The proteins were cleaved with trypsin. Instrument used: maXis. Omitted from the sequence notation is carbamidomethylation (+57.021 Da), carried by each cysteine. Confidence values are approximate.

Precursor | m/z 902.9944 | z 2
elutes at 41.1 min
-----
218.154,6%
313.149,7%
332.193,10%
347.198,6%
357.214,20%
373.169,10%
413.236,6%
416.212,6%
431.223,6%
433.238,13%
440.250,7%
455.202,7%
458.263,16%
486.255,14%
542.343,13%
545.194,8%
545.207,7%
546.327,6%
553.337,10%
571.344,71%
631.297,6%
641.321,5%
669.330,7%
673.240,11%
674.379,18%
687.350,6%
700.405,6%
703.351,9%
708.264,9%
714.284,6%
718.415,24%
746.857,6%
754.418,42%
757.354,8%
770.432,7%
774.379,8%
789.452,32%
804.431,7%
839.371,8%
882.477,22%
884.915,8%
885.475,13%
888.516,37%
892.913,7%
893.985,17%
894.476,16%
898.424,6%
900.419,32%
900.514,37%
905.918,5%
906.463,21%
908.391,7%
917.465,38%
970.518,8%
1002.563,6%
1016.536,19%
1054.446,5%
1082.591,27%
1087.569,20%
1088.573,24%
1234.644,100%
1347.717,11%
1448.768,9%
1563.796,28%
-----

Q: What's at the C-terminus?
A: K = lysine.

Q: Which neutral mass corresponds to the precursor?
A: Neutral mass = 2 × (m/z − 1.00728) = 1803.974 Da.

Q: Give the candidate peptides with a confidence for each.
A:
- LKDTIFAVNEQLTNAK - firm, 99%

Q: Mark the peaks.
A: 332.19 is y3, 357.21 is b3, 416.21 is y4-NH3, 433.24 is y4, 440.25 is b4-H2O, 458.26 is b4, 546.33 is y5, 553.34 is b5-H2O, 571.34 is b5, 674.38 is y6, 700.41 is b6-H2O, 718.42 is b6, 789.45 is b7, 888.52 is b8, 893.99 is precursor-H2O++, 894.48 is precursor-NH3++, 917.47 is y8, 1002.56 is b9, 1016.54 is y9, 1087.57 is y10, 1088.57 is y10 iso1, 1234.64 is y11, 1347.72 is y12, 1448.77 is y13, 1563.80 is y14

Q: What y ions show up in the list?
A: y3, y4, y5, y6, y8, y9, y10, y11, y12, y13 and y14.

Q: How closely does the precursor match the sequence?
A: We calculate m/z 902.9938, so the error is +0.7 ppm.